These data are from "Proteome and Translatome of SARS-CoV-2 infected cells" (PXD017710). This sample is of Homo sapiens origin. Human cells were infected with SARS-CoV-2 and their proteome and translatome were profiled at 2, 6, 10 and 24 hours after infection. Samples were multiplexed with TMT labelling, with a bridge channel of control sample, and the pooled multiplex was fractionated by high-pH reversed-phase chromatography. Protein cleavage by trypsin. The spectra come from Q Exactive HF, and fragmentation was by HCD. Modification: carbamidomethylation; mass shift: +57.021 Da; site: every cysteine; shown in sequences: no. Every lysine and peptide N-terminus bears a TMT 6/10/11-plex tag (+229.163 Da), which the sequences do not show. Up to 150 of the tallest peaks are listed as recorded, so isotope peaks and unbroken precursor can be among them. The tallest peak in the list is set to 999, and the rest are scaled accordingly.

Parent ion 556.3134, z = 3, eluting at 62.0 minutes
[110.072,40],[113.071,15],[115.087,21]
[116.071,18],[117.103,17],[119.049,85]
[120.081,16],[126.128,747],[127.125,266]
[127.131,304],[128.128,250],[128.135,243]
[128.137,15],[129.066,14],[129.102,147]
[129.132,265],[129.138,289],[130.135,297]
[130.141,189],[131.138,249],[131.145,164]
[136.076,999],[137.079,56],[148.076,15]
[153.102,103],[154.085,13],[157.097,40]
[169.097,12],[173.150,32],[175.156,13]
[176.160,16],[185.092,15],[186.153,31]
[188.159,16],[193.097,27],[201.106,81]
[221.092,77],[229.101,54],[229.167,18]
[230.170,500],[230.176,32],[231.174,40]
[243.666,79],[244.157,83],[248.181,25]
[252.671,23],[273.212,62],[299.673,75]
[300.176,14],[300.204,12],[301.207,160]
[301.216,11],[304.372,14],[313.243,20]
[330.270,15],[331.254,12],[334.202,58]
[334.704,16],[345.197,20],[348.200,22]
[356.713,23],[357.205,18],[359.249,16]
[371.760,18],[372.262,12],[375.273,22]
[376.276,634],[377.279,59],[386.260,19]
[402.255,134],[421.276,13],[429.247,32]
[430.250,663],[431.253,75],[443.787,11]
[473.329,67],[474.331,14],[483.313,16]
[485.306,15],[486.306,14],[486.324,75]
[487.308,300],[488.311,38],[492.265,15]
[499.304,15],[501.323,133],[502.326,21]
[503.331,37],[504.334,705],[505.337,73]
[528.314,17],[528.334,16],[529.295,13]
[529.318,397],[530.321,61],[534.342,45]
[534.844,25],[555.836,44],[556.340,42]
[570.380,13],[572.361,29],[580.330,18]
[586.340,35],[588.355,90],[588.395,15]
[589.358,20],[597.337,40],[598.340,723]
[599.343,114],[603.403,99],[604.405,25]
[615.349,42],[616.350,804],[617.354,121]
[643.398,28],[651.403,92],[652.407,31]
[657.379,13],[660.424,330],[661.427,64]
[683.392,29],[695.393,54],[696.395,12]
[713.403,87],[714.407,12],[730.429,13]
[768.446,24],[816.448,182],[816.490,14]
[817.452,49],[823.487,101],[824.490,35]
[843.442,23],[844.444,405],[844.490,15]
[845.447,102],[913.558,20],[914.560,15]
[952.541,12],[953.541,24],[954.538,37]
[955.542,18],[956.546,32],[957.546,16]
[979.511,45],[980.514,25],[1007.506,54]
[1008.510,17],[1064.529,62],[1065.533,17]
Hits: {"AEVSPMYGVQK": 0.99}
Chemical formula: C69[13C]8H125N15[15N]2O21S; Calculated monoisotopic mass: 1665.9166 Da; Mass error: +1.1 ppm; Explained intensity: 86%; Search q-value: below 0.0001; Source protein: Growth hormone-inducible transmembrane protein (GHITM, Q9H3K2); Precursor neutral mass: 1665.918 Da; Order not shown by the fragments: none
Annotation: 126.128 (reporter), 127.125 (reporter), 127.131 (reporter), 128.128 (reporter), 128.135 (reporter), 128.137 (reporter), 129.102 (internal-GV-CO), 129.132 (reporter), 129.138 (reporter), 130.135 (reporter), 130.141 (reporter), 131.138 (reporter), 131.145 (reporter), 136.076 (imm Y), 137.079 (imm Y M+1), 157.097 (internal-GV), 185.092 (internal-SP), 193.097 (internal-YG-CO), 201.106 (internal-PM-CO), 221.092 (internal-YG), 229.101 (internal-PM), 230.170 (intact tag), 231.174 (intact tag M+1), 244.157 (y2-NH3++), 252.671 (y2++), 273.212 (a1), 301.207 (b1), 359.249 (y1-NH3), 376.276 (y1), 377.279 (y1 M+1), 402.255 (a2), 430.250 (b2), 431.253 (b2 M+1), 486.324 (y2-H2O), 487.308 (y2-NH3), 488.311 (y2-NH3 M+1), 501.323 (a3), 502.326 (a3 M+1), 504.334 (y2), 505.337 (y2 M+1), 529.318 (b3), 530.321 (b3 M+1), 588.355 (a4), 589.358 (a4 M+1), 598.340 (b4-H2O), 599.343 (b4-H2O M+1), 603.403 (y3), 604.405 (y3 M+1), 616.350 (b4), 617.354 (b4 M+1), 643.398 (y4-NH3), 660.424 (y4), 661.427 (y4 M+1), 695.393 (b5-H2O), 696.395 (b5-H2O M+1), 713.403 (b5), 714.407 (b5 M+1), 816.448 (a6), 817.452 (a6 M+1), 823.487 (y5), 824.490 (y5 M+1), 844.444 (b6), 845.447 (b6 M+1), 979.511 (a7), 980.514 (a7 M+1), 1007.506 (b7), 1008.510 (b7 M+1), 1064.529 (b8), 1065.533 (b8 M+1)